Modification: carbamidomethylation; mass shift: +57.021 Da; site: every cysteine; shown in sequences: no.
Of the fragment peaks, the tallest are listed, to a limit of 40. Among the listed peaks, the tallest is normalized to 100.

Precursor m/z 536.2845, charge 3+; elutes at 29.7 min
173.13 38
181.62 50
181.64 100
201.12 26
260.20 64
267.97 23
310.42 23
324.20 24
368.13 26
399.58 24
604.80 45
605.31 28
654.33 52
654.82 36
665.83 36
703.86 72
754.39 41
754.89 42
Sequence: VTVVGQTFRDEDLK - strong
Modified residues: none; Molecular formula: C70H115N19O24; Monoisotopic mass: 1605.8362 Da; Mass error: -2.8 ppm; Bonds covered: 5 of 13; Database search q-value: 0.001; Source protein: Uncharacterized oxidoreductase YKL107W (YKL107W, P34251); Residues: 50-63; Order taken from the database: G5-D12, L13-K14
Assigned peaks:
| m/z | ion |
|---|---|
| 260.20 | y2+ |
| 604.80 | y10++ |
| 654.33 | y11++ |
| 703.86 | y12++ |
| 754.39 | y13++ |
| 201.12 | b2+ |
| 173.13 | a2+ |

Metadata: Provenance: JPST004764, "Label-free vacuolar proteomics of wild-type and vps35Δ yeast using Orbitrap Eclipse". Organism of origin: Saccharomyces cerevisiae. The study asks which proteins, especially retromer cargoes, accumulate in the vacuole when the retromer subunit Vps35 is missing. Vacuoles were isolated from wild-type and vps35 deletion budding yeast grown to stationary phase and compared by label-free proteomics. Recorded for this sample: strain: BY4741; material: isolated vacuoles; genotype: vps35 deletion; time: stationary phase. The digesting enzyme was trypsin. Mass spectrometer: Orbitrap Eclipse. Fragmentation method: HCD.